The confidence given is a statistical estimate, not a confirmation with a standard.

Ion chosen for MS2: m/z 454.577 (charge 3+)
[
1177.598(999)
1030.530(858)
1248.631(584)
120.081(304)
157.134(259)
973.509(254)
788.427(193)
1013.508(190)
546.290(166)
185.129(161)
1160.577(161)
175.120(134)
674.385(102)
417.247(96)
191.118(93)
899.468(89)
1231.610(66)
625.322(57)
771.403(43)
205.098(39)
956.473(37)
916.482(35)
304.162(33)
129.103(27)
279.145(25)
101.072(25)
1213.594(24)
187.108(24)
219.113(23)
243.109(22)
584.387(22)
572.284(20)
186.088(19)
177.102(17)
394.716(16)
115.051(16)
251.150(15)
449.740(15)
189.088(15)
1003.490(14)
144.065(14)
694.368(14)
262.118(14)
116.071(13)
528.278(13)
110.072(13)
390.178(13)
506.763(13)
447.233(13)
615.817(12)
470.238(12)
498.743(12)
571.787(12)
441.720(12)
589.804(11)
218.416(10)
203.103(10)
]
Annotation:
175.120	y1+ +R
304.162	y2+ +E
417.247	y3+ +L
546.290	y4+ +E
674.385	y5+ +K
788.427	y6+ +N
394.716	y6++
916.482	y7+ +Q
973.509	y8+ +G
1030.530	y9+ +G
1177.598	y10+ +F
1248.631	y11+ +A
185.129	b2+ +IA
528.278	y4-H2O+
771.403	y6-NH3+
899.468	y7-NH3+
449.740	y7-H2O++
956.473	y8-NH3+
1013.508	y9-NH3+
506.763	y9-H2O++
1160.577	y10-NH3+
1231.610	y11-NH3+
615.817	y11-H2O++
157.134	a2+
115.051	internal GG
177.102	internal FG-CO
186.088	internal GQ
191.118	internal AF-CO
205.098	internal FG
219.113	internal AF
243.109	internal QN
262.118	internal FGG
390.178	internal FGGQ
101.072	imm. Q
120.081	imm. F
Candidate: IAFGGQNKELER
Match probability: 0.99
Mods: none
Molecular formula: C59H96N18O19
Calculated mass: 1360.7099 Da
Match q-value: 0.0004
Taxon: Homo sapiens
Neutral mass: 1360.709 Da

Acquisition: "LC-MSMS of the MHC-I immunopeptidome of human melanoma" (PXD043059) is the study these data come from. The sample was sourced from Homo sapiens. Sample conditions: extract: MHC class I immunoprecipitated peptides. Sample preparation did not include digestion with a protease. The instrument used was orbitrap.